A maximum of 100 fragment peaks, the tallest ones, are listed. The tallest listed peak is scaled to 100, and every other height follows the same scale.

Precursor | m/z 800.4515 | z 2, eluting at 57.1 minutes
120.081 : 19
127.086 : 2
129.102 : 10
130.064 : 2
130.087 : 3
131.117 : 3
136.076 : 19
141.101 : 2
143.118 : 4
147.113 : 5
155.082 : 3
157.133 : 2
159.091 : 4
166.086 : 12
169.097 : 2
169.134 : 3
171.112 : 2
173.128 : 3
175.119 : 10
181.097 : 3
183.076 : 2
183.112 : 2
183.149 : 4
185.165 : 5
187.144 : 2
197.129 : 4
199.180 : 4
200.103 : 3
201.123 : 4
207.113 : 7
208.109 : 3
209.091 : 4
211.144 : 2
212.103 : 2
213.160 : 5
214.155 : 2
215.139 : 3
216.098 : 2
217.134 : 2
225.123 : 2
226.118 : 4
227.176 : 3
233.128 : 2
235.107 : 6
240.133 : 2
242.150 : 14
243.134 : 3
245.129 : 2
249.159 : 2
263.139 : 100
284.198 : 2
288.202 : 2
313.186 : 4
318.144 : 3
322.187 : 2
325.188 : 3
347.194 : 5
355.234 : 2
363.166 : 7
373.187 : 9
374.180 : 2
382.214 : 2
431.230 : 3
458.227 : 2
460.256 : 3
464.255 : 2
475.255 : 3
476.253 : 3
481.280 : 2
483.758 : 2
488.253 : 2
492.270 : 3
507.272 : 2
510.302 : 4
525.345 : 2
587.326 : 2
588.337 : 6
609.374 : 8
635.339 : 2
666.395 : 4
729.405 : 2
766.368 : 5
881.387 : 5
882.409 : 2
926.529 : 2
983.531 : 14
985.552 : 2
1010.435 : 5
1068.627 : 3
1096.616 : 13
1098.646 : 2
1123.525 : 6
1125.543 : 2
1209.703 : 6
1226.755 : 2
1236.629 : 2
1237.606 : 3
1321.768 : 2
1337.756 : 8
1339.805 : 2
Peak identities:
166.086 y1+ +F
263.139 y2+ +P
510.302 b5+
609.374 b6+ +V
666.395 b7+ +G
983.531 b10+ +PYG
492.270 b10++
1096.616 b11+ +I
1209.703 b12+ +L
1337.756 b13+ +Q
245.129 y2-H2O+
373.187 y3-H2O+
169.097 b2-NH3+
325.188 b7-NH3++
483.758 b10-NH3++
1068.627 a11+
127.086 int GP-CO
143.118 int GI-CO
155.082 int GP
171.112 int GI
185.165 int IV-CO
199.180 int IL-CO
212.103 int PN
213.160 int IV
214.155 int LQ-CO
226.118 int QP
227.176 int IL
242.150 int LQ
284.198 int GIL
318.144 int GPY
355.234 int ILQ
431.230 int PYGI
481.280 int PNIVG
120.081 immonium F
136.076 immonium Y
Suggested sequence: KGPNIVGPYGILQPF
Confidence: 99%
Modified residues: none | Share of listed intensity explained: 59% | Backbone bonds with an ion: 8 of 14 | Observed mass: 1598.888 Da | Residues whose order the peaks leave open: K1-I5, P8-G10

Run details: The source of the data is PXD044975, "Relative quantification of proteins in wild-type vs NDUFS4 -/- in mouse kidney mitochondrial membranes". organism=Mus musculus. Sample details: material: kidney mitochondrial membranes; genotype: wild type; health: healthy; time: age 4-5 weeks. Cleavage enzyme: trypsin. The instrument was Q Exactive HF, and the fragmentation method was HCD.